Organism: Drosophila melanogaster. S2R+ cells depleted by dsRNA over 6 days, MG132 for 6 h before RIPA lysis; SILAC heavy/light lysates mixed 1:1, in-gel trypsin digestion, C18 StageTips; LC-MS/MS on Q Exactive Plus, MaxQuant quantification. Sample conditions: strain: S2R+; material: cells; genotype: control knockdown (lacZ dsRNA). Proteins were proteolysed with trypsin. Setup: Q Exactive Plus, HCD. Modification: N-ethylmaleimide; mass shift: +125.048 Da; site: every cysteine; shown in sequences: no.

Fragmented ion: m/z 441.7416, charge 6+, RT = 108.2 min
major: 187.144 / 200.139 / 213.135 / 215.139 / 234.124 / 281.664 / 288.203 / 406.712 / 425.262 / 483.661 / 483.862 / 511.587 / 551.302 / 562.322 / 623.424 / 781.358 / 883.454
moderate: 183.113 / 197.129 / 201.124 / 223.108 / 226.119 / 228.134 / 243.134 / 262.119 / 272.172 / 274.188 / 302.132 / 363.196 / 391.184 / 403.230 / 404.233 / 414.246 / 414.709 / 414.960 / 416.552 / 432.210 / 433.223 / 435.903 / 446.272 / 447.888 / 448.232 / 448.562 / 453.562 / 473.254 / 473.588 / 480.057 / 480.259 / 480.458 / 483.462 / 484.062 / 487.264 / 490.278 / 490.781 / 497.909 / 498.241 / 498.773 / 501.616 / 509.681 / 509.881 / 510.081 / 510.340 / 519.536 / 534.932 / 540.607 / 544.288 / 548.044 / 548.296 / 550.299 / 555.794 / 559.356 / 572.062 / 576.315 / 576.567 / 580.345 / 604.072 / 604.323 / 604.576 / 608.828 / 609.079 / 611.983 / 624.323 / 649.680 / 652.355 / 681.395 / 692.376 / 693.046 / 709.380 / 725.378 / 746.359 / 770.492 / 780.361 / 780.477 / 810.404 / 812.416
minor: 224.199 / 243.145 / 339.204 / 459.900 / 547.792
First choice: TLELNKLTIKDEHNIASYHHIR
How sure: 0.99
Chemical formula: C117H189N35O35
Calculated mass: 2644.4085 Da
Explained intensity: 39%
From protein: RNA helicase (Mtr4, Q9Y134)
Residues: 625-646
Protein's organism: Drosophila melanogaster
Measured neutral mass: 2644.406 Da
Order taken from the database: T1-L2, E3-N5, T8-I9, D11-E12, I21-R22
Matched peaks: 187.144 -> a2 | 197.129 -> b2-18 | 213.135 -> y3^2 | 215.139 -> b2 | 281.664 -> y4^2 | 288.203 -> y2 | 363.196 -> y5^2 | 406.712 -> y6^2 | 416.552 -> y10^3 | 425.262 -> y3 | 433.223 -> y7-18^2 | 497.909 -> y12^3 | 498.773 -> y8^2 | 540.607 -> y13^3 | 555.794 -> y9^2 | 562.322 -> y4 | 611.983 -> y15^3 | 624.323 -> y10^2 | 649.680 -> y16^3 | 681.395 -> b6-18 | 692.376 -> y17^3 | 725.378 -> y5 | 746.359 -> y12^2 | 810.404 -> y13^2 | 812.416 -> y6 | 883.454 -> y7